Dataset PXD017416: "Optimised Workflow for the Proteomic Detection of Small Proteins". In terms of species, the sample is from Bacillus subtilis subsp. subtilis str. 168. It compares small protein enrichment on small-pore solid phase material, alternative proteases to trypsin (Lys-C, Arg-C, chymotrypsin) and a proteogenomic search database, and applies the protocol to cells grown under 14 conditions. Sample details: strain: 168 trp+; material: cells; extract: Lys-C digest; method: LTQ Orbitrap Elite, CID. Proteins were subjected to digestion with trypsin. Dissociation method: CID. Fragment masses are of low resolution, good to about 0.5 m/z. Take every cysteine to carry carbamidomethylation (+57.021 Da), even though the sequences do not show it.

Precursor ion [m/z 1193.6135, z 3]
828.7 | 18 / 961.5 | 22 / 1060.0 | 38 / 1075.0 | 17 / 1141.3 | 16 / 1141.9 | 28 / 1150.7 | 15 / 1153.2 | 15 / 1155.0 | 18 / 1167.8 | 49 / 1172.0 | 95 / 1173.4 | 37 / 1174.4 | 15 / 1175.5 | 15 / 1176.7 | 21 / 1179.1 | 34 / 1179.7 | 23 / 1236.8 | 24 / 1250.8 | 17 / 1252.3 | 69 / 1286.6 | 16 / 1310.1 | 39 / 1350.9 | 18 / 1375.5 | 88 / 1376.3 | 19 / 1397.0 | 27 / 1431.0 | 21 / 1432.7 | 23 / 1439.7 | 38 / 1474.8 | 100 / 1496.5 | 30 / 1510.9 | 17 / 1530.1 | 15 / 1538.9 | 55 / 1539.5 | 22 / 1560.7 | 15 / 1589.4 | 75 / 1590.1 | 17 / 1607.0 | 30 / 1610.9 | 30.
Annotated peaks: no ion series assigned
Match: unknown
Observed mass: 3577.819 Da